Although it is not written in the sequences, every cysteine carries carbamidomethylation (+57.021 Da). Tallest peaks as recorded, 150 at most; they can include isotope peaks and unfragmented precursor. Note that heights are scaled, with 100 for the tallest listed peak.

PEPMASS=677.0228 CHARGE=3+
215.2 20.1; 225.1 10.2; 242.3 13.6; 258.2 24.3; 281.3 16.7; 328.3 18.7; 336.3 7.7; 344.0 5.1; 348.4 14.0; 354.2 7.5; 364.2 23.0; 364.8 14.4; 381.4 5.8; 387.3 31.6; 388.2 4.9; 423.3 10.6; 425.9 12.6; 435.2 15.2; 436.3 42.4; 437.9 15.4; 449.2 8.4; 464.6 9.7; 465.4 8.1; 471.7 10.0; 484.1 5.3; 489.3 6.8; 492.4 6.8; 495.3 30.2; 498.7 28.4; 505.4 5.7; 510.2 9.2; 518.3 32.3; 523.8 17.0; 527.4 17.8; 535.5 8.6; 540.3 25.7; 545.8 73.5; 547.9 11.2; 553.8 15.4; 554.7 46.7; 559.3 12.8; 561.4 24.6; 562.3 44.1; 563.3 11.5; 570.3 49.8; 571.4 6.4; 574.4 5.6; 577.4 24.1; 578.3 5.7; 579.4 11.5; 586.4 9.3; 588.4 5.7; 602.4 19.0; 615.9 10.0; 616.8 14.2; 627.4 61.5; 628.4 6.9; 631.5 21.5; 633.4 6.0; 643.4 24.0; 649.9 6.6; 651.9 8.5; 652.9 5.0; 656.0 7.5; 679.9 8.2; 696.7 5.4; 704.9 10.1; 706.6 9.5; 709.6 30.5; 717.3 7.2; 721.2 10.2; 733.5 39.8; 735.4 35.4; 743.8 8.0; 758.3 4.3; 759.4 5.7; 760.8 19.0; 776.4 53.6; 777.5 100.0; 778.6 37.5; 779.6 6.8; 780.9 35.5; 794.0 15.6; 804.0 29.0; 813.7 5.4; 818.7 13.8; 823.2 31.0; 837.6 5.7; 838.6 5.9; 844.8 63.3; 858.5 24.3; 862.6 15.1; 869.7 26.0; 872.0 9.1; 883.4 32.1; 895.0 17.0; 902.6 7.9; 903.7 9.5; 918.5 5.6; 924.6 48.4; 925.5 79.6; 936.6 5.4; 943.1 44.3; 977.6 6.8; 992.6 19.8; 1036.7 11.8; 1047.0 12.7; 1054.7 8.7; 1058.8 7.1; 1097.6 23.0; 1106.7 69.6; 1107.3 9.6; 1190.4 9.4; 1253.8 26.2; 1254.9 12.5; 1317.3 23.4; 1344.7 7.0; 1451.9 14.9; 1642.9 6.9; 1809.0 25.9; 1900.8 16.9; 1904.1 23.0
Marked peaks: none made
Interpretation: none found
Precursor neutral mass: 2028.047 Da

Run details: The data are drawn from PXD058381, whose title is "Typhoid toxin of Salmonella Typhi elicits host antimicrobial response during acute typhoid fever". The sample analysed here came from Homo sapiens. Plasma immunodepleted of 14 abundant proteins (MARS-14), acetone precipitated, S-Trap trypsin digestion; nanoLC (125 min gradient, C18) on Orbitrap Elite, label-free quantification with MaxQuant. Conditions of this sample: material: blood plasma, immunodepleted of 14 abundant proteins. The digest was prepared with trypsin. Instrument and fragmentation method: LTQ Orbitrap Elite, CID. Fragment m/z values are accurate only to about 0.5.